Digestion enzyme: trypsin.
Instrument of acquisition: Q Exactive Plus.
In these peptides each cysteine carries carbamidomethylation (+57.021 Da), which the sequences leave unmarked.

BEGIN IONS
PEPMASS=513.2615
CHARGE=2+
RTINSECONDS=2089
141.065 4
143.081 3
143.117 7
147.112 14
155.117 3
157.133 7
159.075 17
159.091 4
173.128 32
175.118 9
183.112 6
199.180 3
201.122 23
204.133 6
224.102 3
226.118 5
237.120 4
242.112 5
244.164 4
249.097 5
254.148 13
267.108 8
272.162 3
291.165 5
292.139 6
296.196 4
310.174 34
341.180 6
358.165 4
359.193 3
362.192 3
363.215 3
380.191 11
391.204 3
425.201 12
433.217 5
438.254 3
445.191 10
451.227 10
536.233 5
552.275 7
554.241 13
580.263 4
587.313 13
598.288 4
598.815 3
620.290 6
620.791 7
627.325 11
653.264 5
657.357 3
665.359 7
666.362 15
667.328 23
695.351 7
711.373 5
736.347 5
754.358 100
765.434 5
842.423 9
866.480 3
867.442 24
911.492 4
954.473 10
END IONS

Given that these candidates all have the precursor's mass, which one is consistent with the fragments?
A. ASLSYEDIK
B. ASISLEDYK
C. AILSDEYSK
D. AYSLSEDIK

Answer: B
The matched b and y ions number 8 for A, 11 for B, 2 for C and 2 for D.

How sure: 99%
Ions assigned: 754.36 [y6]; 310.17 [y2]; 173.13 [internal-SI-CO]; 867.44 [y7]; 667.33 [y5]; 201.12 [internal-SI]; 159.08 [b2]; 147.11 [y1]; 254.15 [b3-H2O]; 554.24 [y4]; 425.20 [y3]; 445.19 [internal-SLED]; 954.47 [y8]; 341.18 [b4-H2O]; 183.11 [internal-SI-H2O]; 536.23 [y4-H2O]; 736.35 [y6-H2O]; 141.07 [b2-H2O]; 244.16 [a3]; 359.19 [b4]; 272.16 [b3]